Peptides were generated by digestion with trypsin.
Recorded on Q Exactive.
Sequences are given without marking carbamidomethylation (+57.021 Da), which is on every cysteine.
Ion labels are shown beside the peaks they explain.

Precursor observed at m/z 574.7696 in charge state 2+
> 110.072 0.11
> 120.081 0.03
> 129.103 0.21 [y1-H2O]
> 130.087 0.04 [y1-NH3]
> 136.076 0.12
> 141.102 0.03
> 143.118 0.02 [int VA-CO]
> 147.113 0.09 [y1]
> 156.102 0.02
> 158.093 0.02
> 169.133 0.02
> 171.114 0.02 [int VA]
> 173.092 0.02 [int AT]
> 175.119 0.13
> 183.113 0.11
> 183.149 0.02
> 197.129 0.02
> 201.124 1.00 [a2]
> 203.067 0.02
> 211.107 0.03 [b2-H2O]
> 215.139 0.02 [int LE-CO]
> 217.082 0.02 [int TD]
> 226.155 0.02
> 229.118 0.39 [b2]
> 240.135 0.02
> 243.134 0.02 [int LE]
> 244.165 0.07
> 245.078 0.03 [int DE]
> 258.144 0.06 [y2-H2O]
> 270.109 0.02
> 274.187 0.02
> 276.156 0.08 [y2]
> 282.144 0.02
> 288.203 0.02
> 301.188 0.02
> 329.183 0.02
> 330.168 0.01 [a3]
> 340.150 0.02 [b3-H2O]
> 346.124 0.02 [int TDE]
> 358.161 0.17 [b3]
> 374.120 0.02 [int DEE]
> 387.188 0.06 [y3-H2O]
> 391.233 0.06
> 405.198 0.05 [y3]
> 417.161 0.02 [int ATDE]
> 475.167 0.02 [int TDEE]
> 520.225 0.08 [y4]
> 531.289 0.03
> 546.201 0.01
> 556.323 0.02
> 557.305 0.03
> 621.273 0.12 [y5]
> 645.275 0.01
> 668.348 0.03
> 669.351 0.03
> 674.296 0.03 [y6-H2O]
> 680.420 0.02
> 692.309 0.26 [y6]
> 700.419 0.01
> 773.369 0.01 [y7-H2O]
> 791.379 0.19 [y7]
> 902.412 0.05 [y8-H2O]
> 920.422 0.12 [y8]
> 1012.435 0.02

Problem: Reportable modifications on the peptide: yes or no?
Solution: No.

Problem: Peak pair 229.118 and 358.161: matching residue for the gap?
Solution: Between the peaks lies a gap of 129.043, matching glutamate (E), for which the residue mass is 129.043.

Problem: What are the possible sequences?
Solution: DLEVATDEEK (firm, 99%)

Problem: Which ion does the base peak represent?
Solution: The ion at m/z 201.124 is a2, corresponding to the first 2 residues (DL), charge 1+, minus CO.